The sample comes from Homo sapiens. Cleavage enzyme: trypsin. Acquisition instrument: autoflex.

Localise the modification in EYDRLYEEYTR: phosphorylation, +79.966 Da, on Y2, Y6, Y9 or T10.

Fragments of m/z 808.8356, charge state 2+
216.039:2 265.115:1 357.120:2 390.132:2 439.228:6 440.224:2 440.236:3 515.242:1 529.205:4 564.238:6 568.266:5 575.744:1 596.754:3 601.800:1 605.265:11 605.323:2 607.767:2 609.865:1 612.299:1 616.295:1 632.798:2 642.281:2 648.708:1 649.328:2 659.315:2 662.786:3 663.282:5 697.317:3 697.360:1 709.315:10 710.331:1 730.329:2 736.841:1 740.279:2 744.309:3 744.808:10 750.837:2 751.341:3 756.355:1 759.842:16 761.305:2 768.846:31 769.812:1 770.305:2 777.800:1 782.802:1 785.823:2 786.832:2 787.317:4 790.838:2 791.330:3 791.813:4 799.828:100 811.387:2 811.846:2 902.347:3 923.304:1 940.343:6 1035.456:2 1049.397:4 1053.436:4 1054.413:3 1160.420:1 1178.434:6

With the modification on Y6 there is a fit to y3 at 439.228, y4 at 568.266 and b8 at 1178.434; with it on Y9 there is not. The ions b4 at 564.238, y8²⁺ at 605.265 and y6 at 940.343 fit Y6 and not Y2. Ion(s) y3 at 439.228, y4 at 568.266 and b8 at 1178.434: match for Y6, no match for T10. The peptide is EYDRLY[Phospho]EEYTR, with the modification on Y6.

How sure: 0.99
Assigned peaks:
216.039: immonium Y(ph)
265.115: a2
357.120: int(LY[Phospho])
390.132: b3-H2O
439.228: y3
564.238: b4
568.266: y4
596.754: y8-NH3²⁺
605.265: y8²⁺
659.315: b5-H2O
662.786: y9²⁺
663.282: y9²⁺ 13C
697.317: y5
744.309: y10²⁺
759.842: prec-H3PO4²⁺
799.828: prec-H2O²⁺
902.347: b6-H2O
923.304: y6-NH3
940.343: y6
1049.397: b7
1053.436: y7
1160.420: b8-H2O
1178.434: b8